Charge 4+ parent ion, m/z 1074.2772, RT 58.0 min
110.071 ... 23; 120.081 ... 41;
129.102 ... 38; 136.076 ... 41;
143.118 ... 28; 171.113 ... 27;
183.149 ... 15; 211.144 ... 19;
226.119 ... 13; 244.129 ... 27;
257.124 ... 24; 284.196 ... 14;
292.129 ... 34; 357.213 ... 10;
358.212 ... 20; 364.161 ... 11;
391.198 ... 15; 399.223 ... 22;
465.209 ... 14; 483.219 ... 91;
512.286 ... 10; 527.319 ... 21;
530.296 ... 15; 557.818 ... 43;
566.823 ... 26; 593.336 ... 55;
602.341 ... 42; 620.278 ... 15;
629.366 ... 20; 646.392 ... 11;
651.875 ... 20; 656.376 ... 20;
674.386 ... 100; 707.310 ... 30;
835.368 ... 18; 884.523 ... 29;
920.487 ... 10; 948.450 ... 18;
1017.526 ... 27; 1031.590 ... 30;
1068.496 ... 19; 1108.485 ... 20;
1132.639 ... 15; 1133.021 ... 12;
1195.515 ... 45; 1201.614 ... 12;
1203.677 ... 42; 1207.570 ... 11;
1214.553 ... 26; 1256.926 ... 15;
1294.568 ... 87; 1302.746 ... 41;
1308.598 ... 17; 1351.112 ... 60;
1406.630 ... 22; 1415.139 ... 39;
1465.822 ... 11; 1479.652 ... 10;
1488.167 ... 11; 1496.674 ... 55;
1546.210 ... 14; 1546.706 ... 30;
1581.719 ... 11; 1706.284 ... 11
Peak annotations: 257.124 is y2 | 483.219 is y4 | 620.278 is y5 | 707.310 is y6 | 835.368 is y7 | 948.450 is y8 | 1108.485 is y9 | 1195.515 is y10 | 1308.598 is y11 | 1068.496 is y18^2+ | 1133.021 is y19^2+ | 1214.553 is y20^2+ | 1294.568 is y21^2+ | 1351.112 is y22^2+ | 1415.139 is y23^2+ | 1496.674 is y24^2+ | 1546.210 is y25^2+ | 1581.719 is y26^2+ | 1207.570 is y30^3+ | 171.113 is b2 | 284.196 is b3 | 399.223 is b4 | 527.319 is b5 | 674.386 is b6 | 884.523 is b8 | 1031.590 is b9 | 1132.639 is b10 | 566.823 is b10^2+ | 1203.677 is b11 | 602.341 is b11^2+ | 1302.746 is b12 | 651.875 is b12^2+ | 1201.614 is b20^2+ | 465.209 is y4-H2O | 1406.630 is y23-NH3^2+ | 1488.167 is y24-NH3^2+ | 656.376 is b6-H2O | 557.818 is b10-H2O^2+ | 593.336 is b11-H2O^2+ | 143.118 is a2 | 646.392 is a6 | 183.149 is int. PL-CO | 211.144 is int. PL | 244.129 is int. DK | 292.129 is int. YQ | 357.213 is int. LDK | 358.212 is int. FPL | 364.161 is int. HPE | 391.198 is int. DKF | 530.296 is int. PLFTA | 629.366 is int. PLFTAV | 110.071 is imm(H) | 120.081 is imm(F) | 136.076 is imm(Y) | 1546.706 is y25^2+ isotope
Candidate peptides:
* GLLDKFPLFTAVYQIC[+57.0215]YESRPVQEMLSC[+57.0215]LQSHPEHT, 0.99
Mods: carbamidomethylation on C16 and carbamidomethylation on C28 | Calculated mass: 4293.0697 Da | Matched intensity: 92% | Backbone bonds with an ion: 26 of 35 | Neutral mass: 4293.080 Da | Order taken from the database: G1-L2, P7-L8, S19-R20, P21-M25, P33-E34, H35-T36

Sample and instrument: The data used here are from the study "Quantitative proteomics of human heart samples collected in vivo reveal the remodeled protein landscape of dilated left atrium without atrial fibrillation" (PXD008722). The sample was sourced from Homo sapiens. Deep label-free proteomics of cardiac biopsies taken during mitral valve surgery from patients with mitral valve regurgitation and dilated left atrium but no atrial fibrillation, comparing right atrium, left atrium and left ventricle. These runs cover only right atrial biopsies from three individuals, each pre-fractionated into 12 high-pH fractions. Recorded for this sample: material: right atrium biopsy; clinical group: mitral valve regurgitation; fraction: 6. Enzymatic digestion was performed using trypsin. Instrument = Q Exactive; fragmentation = HCD.